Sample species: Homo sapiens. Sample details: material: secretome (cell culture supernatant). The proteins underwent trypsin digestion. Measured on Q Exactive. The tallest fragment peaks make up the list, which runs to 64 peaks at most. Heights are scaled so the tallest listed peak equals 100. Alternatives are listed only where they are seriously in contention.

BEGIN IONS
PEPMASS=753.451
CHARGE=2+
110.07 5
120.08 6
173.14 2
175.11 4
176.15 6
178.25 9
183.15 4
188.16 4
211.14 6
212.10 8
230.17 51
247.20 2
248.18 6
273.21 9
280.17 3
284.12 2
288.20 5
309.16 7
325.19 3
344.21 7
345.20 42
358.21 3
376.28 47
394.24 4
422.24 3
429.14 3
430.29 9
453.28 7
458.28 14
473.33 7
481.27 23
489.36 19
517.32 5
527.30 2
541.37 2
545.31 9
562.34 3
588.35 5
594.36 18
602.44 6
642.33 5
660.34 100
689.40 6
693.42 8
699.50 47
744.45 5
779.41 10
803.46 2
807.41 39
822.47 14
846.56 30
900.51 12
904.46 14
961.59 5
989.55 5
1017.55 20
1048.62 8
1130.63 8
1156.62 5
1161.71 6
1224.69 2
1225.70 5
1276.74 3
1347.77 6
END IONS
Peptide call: (+229.16)-DLSDFPLIK(+229.16) (secure)
Modified residues: a TMT 6/10/11-plex tag on the N-terminus and a TMT 6/10/11-plex tag on K9; Elemental formula: C65[13C]8H118N12[15N]2O19; Bond coverage: 8 of 8; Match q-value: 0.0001; Protein: DNA mismatch repair protein Msh3 (MSH3, P20585); Location: 705-713; Neutral mass: 1504.887 Da
Peak labels: 376.28 [y1], 489.36 [y2], 602.44 [y3], 699.50 [y4], 846.56 [y5], 961.59 [y6], 1048.62 [y7], 1161.71 [y8], 345.20 [b1], 458.28 [b2], 545.31 [b3], 660.34 [b4], 807.41 [b5], 904.46 [b6], 1017.55 [b7], 1130.63 [b8], 527.30 [b3-H2O], 642.33 [b4-H2O], 430.29 [a2], 517.32 [a3], 779.41 [a5], 989.55 [a7], 744.45 [p-H2O++], 211.14 [internal PL], 358.21 [internal FPL], 230.17 [tag ion]